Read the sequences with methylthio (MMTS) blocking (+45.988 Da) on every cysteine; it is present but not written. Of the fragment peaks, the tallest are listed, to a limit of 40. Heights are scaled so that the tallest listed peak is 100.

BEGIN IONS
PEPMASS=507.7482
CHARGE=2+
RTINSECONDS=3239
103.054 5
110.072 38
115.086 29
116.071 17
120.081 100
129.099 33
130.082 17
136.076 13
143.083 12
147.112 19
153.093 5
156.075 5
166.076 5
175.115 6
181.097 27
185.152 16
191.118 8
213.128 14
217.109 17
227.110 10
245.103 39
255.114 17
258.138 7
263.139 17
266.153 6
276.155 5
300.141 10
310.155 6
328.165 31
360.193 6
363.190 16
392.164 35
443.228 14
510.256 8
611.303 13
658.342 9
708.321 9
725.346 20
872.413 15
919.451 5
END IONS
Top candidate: AAFNTFSEK
Posterior probability: 99%
Modified residues: none | Elemental formula: C46H67N11O15 | Monoisotopic mass: 1013.4818 Da | Mass error: +0.0 ppm | Explained intensity: 36% | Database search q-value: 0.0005 | Protein: Trigger factor (tig, A8FJZ4) | Residues whose order the peaks leave open: none
Fragment matches: 115.09: a2, 120.08: F immonium, 143.08: b2, 147.11: y1, 276.16: y2, 363.19: y3, 510.26: y4, 611.30: y5, 708.32: y6-NH3, 725.35: y6, 872.41: y7

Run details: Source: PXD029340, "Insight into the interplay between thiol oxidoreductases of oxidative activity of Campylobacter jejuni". The sample comes from Campylobacter jejuni subsp. jejuni 81116. The sample: strain: 81116; genome: CP000814; material: cells; extract: periplasmic proteins (osmotic shock, TCA precipitation); medium: BHI with 5% fetal bovine serum; time: 16-18 h; setting: microaerobic, 37 °C. The enzyme used for digestion was trypsin. The mass spectrometer used for acquisition was Q Exactive.